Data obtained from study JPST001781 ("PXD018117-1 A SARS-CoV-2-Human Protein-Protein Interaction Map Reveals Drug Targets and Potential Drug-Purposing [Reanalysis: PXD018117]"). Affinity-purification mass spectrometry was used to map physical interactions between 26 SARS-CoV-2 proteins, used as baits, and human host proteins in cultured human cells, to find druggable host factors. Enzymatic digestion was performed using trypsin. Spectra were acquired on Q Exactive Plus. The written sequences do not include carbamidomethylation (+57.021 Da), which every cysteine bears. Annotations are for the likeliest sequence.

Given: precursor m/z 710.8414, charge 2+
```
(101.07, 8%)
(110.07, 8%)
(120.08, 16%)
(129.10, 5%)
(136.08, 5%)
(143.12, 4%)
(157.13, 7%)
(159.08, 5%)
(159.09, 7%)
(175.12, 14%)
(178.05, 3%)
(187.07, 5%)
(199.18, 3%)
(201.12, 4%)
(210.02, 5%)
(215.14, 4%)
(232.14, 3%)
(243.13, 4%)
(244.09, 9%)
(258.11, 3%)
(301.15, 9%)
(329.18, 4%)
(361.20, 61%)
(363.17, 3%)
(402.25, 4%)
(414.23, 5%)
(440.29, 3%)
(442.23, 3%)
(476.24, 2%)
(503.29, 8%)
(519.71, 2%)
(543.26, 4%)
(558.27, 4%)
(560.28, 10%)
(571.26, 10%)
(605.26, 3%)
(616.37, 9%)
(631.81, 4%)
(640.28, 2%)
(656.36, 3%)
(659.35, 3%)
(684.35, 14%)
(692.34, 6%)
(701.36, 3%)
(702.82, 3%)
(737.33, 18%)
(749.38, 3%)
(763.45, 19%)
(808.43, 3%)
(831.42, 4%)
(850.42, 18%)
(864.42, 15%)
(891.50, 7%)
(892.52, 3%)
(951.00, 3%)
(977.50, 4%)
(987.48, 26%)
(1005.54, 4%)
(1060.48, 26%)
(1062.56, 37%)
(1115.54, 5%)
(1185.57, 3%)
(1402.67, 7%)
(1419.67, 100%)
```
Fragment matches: imm(H) (110.07), imm(F) (120.08), b2 (159.08), imm(W) (159.09), y1 (175.12), y2 (361.20), b4 (363.17), a6 (543.26), y9(2+) (558.27), b6 (571.26), y10(2+) (631.81), b7 (684.35), y5 (737.33), b8 (831.42), y6 (850.42), y7 (987.48), b10 (1060.48), y9 (1115.54)
First choice: TGFGAHLFNDWR
Chance of being right: 99%
Theoretical neutral mass: 1419.6684 Da
Backbone bonds with an ion: 9 of 11
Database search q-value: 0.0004
Stretches of unproven order: T1-G2, N9-D10